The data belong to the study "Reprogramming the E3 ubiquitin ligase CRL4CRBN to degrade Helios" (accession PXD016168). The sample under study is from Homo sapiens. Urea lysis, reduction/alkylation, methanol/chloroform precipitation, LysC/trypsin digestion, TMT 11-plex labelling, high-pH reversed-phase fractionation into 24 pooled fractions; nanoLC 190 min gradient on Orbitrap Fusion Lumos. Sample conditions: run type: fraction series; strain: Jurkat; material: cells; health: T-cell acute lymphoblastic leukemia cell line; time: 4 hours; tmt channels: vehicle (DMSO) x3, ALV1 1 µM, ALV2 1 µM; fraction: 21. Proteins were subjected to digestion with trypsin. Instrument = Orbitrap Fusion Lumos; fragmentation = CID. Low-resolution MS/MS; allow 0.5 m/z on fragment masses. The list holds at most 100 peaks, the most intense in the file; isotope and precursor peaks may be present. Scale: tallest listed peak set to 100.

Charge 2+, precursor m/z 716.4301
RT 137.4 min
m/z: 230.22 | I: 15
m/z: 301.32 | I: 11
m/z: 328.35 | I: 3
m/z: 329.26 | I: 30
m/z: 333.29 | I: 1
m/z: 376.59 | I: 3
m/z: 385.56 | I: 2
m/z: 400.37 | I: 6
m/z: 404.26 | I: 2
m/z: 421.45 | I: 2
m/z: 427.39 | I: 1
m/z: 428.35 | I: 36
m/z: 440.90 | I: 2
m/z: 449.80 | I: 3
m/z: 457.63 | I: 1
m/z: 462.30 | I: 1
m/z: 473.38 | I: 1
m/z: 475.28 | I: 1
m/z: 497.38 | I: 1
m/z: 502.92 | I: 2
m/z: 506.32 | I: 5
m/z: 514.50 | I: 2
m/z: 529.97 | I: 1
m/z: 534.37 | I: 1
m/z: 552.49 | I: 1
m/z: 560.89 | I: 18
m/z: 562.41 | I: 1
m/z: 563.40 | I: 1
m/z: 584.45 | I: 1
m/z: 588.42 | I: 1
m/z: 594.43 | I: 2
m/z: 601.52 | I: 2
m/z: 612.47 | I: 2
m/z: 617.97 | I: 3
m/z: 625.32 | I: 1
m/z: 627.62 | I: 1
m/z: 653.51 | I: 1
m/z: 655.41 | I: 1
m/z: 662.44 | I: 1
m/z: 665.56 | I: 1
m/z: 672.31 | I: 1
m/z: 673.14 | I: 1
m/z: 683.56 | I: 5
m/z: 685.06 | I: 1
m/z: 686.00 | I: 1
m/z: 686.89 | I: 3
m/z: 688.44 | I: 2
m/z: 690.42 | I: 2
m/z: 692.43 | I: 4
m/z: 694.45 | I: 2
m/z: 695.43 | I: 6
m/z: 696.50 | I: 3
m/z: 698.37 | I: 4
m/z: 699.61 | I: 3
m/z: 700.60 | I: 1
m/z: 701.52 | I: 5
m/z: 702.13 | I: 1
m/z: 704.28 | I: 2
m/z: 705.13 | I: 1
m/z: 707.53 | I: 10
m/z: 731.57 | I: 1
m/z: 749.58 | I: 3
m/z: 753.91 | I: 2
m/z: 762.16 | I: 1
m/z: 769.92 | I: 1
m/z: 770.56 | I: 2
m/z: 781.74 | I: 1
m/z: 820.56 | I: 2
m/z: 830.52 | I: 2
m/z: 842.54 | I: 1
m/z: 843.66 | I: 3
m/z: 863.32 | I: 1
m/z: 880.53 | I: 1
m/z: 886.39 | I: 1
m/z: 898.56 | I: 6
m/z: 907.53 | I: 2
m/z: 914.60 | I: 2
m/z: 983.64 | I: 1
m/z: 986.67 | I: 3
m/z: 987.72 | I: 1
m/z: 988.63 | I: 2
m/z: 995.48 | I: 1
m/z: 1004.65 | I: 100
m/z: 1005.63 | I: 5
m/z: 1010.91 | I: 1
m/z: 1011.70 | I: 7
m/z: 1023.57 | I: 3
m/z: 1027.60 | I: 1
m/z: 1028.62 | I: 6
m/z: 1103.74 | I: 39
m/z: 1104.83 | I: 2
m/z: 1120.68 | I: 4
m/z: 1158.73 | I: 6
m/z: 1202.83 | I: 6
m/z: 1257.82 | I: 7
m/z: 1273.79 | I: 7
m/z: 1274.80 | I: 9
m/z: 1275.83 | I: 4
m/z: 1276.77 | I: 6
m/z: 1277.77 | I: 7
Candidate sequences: {"(tmt)-VVPSASQLFVR": "confident"}
Modifications: a TMT 6/10/11-plex tag on the N-terminus
Molecular formula: C63[13C]4H111N16[15N]O17
Theoretical neutral mass: 1430.8448 Da
Explained intensity: 57%
Bonds covered: 9 of 10
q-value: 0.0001
From protein: SH3KBP1-binding protein 1 (SHKBP1, Q8TBC3)
Location: 513-523
Species: Homo sapiens
Measured neutral mass: 1430.846 Da
Residues whose order the peaks leave open: S6-Q7
Annotated peaks: 1004.65: y(9), 1103.74: y(10), 428.35: b(2), 329.26: b(1), 301.32: a(1), 707.53: parent-H2O²⁺, 1257.82: b(10), 1011.70: b(8), 898.56: b(7), 400.37: a(2), 1158.73: b(9), 1005.63: y(9) 13C, 683.56: b(5), 749.58: y(6), 986.67: y(9)-H2O, 907.53: y(8), 612.47: b(4), 820.56: y(7), 1104.83: y(10) 13C, 987.72: y(9)-H2O 13C